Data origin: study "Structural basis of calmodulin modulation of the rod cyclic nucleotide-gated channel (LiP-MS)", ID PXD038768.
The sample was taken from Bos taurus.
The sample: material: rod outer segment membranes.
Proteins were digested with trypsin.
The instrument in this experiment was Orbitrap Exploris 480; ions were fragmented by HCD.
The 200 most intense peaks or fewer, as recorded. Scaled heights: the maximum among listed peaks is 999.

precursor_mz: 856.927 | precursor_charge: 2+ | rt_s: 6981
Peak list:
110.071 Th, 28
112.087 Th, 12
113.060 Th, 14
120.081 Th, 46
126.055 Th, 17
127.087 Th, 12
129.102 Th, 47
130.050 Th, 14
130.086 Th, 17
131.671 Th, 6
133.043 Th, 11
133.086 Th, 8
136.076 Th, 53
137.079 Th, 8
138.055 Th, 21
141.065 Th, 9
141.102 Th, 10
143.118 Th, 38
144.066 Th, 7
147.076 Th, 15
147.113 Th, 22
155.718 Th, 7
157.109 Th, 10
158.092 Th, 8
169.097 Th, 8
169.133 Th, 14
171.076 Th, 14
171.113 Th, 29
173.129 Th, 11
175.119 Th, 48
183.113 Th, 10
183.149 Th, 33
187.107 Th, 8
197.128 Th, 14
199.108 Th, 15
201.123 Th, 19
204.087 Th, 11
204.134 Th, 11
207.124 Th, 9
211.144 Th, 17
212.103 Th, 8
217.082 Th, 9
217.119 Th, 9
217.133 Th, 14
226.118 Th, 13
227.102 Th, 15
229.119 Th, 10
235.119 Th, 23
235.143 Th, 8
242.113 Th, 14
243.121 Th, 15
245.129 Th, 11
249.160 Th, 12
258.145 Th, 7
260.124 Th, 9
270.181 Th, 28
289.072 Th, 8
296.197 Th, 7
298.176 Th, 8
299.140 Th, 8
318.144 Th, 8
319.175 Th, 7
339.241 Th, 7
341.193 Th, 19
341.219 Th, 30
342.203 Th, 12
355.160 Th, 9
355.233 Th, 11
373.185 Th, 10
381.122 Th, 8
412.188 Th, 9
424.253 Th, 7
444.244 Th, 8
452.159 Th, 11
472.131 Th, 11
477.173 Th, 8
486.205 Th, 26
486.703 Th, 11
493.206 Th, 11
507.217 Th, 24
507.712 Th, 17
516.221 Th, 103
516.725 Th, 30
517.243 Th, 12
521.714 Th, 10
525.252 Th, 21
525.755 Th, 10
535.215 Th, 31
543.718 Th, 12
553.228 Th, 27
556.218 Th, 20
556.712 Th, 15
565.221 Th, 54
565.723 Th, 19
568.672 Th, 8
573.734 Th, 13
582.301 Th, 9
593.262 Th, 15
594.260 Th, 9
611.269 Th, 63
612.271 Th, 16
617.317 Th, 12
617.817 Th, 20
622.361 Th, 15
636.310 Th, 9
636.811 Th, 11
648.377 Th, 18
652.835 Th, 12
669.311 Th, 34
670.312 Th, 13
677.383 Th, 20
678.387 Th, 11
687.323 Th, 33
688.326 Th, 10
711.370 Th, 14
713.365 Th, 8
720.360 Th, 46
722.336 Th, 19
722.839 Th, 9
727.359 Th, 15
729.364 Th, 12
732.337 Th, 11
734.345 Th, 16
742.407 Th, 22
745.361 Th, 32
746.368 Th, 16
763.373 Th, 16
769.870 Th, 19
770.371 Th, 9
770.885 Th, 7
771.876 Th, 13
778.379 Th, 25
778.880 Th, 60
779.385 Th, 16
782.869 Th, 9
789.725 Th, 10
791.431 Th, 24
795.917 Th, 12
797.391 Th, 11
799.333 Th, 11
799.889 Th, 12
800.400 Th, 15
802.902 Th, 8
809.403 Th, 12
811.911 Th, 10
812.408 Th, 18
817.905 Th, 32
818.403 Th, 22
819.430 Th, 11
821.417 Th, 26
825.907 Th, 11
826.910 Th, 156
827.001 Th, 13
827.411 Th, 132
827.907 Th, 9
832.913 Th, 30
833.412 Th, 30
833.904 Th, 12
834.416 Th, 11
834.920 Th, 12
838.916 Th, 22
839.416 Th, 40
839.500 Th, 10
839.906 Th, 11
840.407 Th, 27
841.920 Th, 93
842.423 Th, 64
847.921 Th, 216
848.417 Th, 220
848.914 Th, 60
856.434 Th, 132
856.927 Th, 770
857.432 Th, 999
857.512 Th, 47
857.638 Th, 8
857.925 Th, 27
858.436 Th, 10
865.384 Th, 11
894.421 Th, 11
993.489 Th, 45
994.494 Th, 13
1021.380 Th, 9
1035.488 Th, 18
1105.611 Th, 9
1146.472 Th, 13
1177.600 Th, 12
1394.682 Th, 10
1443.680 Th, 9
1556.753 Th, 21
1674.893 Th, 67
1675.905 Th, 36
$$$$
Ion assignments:
immonium H	110.071
immonium R-NH3	112.087
immonium F	120.081
immonium Y	136.076
immonium Y M+1	137.079
a2+	143.118
y1-H2O+	157.109
y1-NH3+	158.092
b2+	171.113
y1+	175.119
b3+	270.181
y3+	319.175
b4+	341.219
internal HQYS	516.221
y9-NH3++	565.221
y9-NH3++ M+1	565.723
y9++	573.734
y5-NH3+	593.262
b7+	720.360
y12++	722.336
y12++ M+1	722.839
b14++	769.870
b14++ M+1	770.371
y13++	771.876
a8+	791.431
y14-H2O++	812.408
b8+	819.430
precursor-H2O++	847.921
precursor-H2O++ M+1	848.417
precursor-H2O++ M+2	848.914
precursor++	856.927
precursor++ M+1	857.432
y7+	894.421
y8+	993.489
y8+ M+1	994.494
y9+	1146.472
b12+	1394.682
y12+	1443.680
Match: AVVALIDVFHQYSGR, carrying a calcium ion in place of two protons (+37.947 Da) at an undetermined site
Reliability: highly likely
Protein: Protein S100-B (S100B, P02638) | Species: Bos taurus